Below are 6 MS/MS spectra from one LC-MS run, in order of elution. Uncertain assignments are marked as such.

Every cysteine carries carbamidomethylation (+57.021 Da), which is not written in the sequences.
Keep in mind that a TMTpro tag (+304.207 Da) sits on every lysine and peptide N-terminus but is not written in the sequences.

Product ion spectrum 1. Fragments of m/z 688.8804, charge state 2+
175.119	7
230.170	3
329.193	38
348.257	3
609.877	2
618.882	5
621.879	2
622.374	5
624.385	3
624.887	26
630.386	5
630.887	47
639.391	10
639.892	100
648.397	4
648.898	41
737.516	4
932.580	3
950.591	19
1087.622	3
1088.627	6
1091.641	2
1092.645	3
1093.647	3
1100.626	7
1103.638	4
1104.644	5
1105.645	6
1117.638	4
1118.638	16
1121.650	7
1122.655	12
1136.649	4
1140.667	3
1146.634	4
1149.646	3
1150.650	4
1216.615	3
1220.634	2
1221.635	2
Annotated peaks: y1+ (175.12) | y3+ (329.19) | p-H3PO4++ (639.89) | b1+ (737.52) | b4-H3PO4+ (950.59) | b6-H3PO4+ (1104.64) | b6-H3PO4+ isotope (1105.65)
Best candidate: KGSS[Phospho]PGR
Conf.: 85%
Alternatives: KGS[Phospho]SPGR - 5%
The peaks do not settle the modification site.

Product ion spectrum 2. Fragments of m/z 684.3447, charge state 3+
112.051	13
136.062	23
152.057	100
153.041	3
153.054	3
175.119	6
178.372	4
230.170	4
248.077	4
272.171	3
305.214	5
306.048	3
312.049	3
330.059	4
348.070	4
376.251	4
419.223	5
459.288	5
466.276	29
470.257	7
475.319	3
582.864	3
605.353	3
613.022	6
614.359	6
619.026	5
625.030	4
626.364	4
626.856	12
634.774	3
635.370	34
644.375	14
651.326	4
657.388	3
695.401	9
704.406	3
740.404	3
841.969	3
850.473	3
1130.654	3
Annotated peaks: y1+ (175.12) | y2+ (272.17) | whole tag (305.21) | b1+ (376.25) | y4+ (466.28) | b2+ (475.32) | b5++ (582.86)
Best candidate: AVQEKSS[Phospho]S[Phospho]PPPR
Conf.: 50%
Alternatives: AVQEKS[Phospho]SS[Phospho]PPPR - 35%; AVQEKS[Phospho]S[Phospho]SPPPR - 5%
The peaks do not settle the modification site.

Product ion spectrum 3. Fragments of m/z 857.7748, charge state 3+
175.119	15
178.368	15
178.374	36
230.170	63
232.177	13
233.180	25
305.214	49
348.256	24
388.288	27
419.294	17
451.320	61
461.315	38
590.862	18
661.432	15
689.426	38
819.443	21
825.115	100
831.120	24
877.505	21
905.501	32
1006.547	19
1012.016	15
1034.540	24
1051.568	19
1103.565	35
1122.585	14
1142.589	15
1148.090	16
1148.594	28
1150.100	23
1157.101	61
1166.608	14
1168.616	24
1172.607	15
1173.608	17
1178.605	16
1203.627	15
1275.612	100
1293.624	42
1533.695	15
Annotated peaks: whole tag (305.21) | y1+ (451.32) | b1+ (461.32) | y5-H2O++ (590.86) | a3+ (661.43) | b3+ (689.43) | p-H3PO4+++ (825.12) | a5+ (877.51) | b5+ (905.50) | a6+ (1006.55) | b13-H3PO4++ (1012.02) | b6+ (1034.54) | b7-H3PO4+ (1103.57) | b9-H3PO4+ (1275.61) | b11-H3PO4+ (1533.70)
Best candidate: RVESEES[Phospho]GDEEGKK
Conf.: 99%
Alternatives: none

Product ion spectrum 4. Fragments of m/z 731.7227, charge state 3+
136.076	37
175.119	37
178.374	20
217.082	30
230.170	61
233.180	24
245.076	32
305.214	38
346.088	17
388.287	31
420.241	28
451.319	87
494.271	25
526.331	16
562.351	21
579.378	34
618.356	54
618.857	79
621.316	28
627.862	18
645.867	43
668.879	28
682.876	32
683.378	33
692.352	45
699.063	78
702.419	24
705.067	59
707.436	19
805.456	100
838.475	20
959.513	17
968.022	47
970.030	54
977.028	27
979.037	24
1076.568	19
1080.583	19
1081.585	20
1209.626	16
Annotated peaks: imm. Y (136.08) | y1+ (175.12) | whole tag (305.21) | b1+ (420.24) | y4+ (494.27) | b3+ (621.32) | b7-H3PO4++ (645.87) | b4+ (692.35) | p-H3PO4+++ (699.06) | y10-H3PO4++ (702.42) | y7+ (805.46) | y13-H3PO4++ (838.48)
Best candidate: DSNAPKS[Phospho]PLTGYVR
Conf.: 90%
Alternatives: none

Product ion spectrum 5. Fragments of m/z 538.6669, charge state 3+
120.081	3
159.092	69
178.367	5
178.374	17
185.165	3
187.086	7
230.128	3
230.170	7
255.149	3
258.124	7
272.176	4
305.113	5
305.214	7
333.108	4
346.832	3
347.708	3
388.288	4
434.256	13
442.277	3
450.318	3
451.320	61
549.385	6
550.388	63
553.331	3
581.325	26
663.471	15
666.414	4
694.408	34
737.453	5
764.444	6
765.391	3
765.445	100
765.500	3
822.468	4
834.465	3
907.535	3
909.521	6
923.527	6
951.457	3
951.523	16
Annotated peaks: imm. F (120.08) | imm. W (159.09) | internal-AW-CO (230.13) | internal-AW (258.12) | whole tag (305.21) | b1+ (434.26) | y1+ (451.32) | y2+ (550.39) | a2+ (553.33) | b2+ (581.33) | y3+ (663.47) | a3+ (666.41) | b3+ (694.41) | a4+ (737.45) | b4+ (765.45) | a5+ (923.53) | b5+ (951.52)
Best candidate: EFIAWLVK
Conf.: 99%
Alternatives: none

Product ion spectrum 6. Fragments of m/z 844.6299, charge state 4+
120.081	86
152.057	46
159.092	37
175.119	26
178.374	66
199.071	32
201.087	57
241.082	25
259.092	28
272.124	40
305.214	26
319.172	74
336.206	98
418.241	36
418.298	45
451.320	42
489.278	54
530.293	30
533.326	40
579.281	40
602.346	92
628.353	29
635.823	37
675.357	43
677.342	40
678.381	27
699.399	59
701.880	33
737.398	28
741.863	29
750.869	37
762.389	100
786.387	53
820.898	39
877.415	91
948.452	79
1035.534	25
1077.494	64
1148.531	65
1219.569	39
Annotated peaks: imm. W (159.09) | y1+ (175.12) | internal-EA (201.09) | internal-EAA (272.12) | whole tag (305.21) | y3+ (319.17) | y4+ (418.24) | b1+ (418.30) | y5+ (489.28) | b2+ (533.33) | b3-H3PO4+ (602.35) | y6+ (675.36) | b4-H3PO4+ (699.40) | y7+ (762.39) | y8+ (877.42) | y9+ (948.45) | y10+ (1077.49) | y11+ (1148.53) | y12+ (1219.57)
Best candidate: LDS[Phospho]PPPS[Phospho]PITEASEAAEAAEADSWAVSGR
Conf.: 95%
Alternatives: none

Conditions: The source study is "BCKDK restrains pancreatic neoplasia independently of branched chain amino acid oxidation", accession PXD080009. The sample was sourced from Mus musculus. Pancreas ground under liquid nitrogen, lysed with SDC, S-trap tryptic digestion, TMTpro 16-plex labelling, Fe-NTA phosphopeptide enrichment, nanoLC Orbitrap Fusion Lumos with FAIMS, DDA hrMS2. The sample: material: pancreas tissue; extract: phosphopeptide enrichment (Fe-NTA). Protease: trypsin. Which instrument and fragmentation? Orbitrap Fusion Lumos and HCD.